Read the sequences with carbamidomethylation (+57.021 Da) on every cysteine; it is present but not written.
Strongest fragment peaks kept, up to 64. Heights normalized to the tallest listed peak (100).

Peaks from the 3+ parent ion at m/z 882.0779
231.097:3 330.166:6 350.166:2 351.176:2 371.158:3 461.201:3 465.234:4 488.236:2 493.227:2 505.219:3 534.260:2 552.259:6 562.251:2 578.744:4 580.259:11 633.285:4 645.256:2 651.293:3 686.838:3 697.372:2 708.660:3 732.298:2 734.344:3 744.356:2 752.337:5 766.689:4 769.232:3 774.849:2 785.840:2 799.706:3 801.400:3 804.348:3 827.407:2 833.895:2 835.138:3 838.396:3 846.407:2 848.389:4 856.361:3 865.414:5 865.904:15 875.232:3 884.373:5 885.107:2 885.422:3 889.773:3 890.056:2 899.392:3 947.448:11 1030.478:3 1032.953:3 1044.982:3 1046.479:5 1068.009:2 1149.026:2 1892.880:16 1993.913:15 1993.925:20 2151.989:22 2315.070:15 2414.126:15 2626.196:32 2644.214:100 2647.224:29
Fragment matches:
846.407: y8
488.236: y9^2
1046.479: y10
686.838: y13^2
865.414: y16^2
1892.880: y17
1993.925: y18
2151.989: y20
2315.070: y21
2414.126: y22
848.389: y23^3
231.097: b2
330.166: b3
493.227: b4
580.259: b5
651.293: b6
752.337: b7
1068.009: y20-NH3^2
1149.026: y21-H2O^2
562.251: b5-H2O
633.285: b6-H2O
734.344: b7-H2O
465.234: a4
2644.214: prec
Candidates:
  TEVYSATYENNNIVAEHYSGPGTK | fairly confident
Modifications: none; Formula: C115H170N30O42; Protein's organism: Akkermansia muciniphila

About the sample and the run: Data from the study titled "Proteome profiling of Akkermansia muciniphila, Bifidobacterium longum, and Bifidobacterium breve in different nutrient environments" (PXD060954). Taxon: Akkermansia muciniphila ATCC BAA-835. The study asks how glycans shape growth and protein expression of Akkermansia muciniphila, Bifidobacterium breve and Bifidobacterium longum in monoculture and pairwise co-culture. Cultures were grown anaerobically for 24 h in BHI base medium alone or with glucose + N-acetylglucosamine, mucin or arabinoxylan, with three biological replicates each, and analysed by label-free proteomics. Digestion enzyme: trypsin. Acquisition was done on timsTOF Pro.